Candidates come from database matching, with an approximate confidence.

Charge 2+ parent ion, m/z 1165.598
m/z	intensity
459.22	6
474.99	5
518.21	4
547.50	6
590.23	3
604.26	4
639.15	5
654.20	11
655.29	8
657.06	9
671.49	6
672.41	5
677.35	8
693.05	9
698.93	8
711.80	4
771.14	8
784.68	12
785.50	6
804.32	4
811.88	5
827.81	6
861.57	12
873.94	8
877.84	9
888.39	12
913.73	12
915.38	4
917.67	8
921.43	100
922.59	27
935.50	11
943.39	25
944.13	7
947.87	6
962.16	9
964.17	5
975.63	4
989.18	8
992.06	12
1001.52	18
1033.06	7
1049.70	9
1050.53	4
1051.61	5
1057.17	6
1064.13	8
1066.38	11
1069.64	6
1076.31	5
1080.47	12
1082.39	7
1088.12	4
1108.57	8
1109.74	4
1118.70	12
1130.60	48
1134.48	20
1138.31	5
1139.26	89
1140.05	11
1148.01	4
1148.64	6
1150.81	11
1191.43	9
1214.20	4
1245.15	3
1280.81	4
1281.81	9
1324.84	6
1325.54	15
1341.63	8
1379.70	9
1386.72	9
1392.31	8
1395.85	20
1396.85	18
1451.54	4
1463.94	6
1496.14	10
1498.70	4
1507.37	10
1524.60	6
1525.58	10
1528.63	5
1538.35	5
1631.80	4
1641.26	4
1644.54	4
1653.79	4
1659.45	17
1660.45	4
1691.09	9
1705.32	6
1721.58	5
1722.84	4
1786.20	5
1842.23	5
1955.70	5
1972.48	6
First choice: SIEDMTEEAFQKHIQALAIR, probability 98%
Mods: none
Molecular formula: C101H164N28O33S
Theoretical neutral mass: 2329.1736 Da
Source protein: Insulin-degrading enzyme (IDE, P14735)
Position in protein: 873-892
Observed mass: 2329.181 Da
Order not fixed by the main ion series: S1-D4, M5-T6, F10-Q11, Q15-R20
Annotation: 921.43 (y8) | 922.59 (y8 isotope) | 943.39 (y16 2+) | 1395.85 (y12) | 1396.85 (y12 isotope) | 992.06 (y17-H2O 2+) | 784.68 (y7) | 935.50 (b8) | 1049.70 (y9) | 677.35 (b6) | 671.49 (y6) | 1324.84 (y11) | 785.50 (y7 isotope) | 1528.63 (b13-H2O) | 1631.80 (a14) | 1653.79 (y14) | 1050.53 (y9 isotope)

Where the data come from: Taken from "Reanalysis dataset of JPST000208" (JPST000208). Material from Homo sapiens was analysed. Protein digestion was performed with trypsin. What were the spectra measured on? LTQ Orbitrap Velos. The fragment scans are low resolution (about ±0.5 m/z).